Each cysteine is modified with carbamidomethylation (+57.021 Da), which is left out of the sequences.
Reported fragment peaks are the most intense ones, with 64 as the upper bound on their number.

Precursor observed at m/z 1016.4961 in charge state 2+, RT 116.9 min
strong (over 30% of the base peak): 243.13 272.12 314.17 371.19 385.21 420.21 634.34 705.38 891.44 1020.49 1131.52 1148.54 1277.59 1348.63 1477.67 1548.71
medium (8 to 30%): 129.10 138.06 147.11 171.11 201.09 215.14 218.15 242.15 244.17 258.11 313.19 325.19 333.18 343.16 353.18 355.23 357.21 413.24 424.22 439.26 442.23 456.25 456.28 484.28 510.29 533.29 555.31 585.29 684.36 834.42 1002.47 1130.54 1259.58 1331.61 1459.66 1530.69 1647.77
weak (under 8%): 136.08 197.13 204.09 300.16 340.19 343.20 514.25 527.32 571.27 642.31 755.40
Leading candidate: LEAAVAEAEQQ[+0.9840]GEATLSDAK
Confidence: 0.99
Elemental formula: C84H138N22O36
Theoretical neutral mass: 2030.9644 Da
Error: +6.5 ppm
Residues whose order the peaks leave open: L1-E2
Explained peaks:
mz,ion
147.11,y1
218.15,y2
333.18,y3
420.21,y4
533.29,y5
634.34,y6
705.38,y7
834.42,y8
891.44,y9
1020.49,y10
1148.54,y11
1277.59,y12
1348.63,y13
1477.67,y14
1548.71,y15
1647.77,y16
243.13,b2
314.17,b3
385.21,b4
484.28,b5
555.31,b6
684.36,b7
755.40,b8
129.10,y1-H2O
1002.47,y10-H2O
1130.54,y11-H2O
1131.52,y11-NH3
1259.58,y12-H2O
1331.61,y13-NH3
1459.66,y14-H2O
1530.69,y15-H2O
215.14,a2
357.21,a4
456.28,a5
527.32,a6
171.11,internal AV
201.09,internal EA
242.15,internal AAV
258.11,internal EQ
272.12,internal EAA
300.16,internal VAE
313.19,internal AAVA
371.19,internal EAAV

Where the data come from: organism=Homo sapiens. Sample conditions: material: stimulated saliva; extract: LysC and trypsin digest; method: nano-LC C18 reversed phase, Q Exactive HF, top12 DDA HCD. The sample was digested using trypsin. The peptide ions were fragmented by HCD.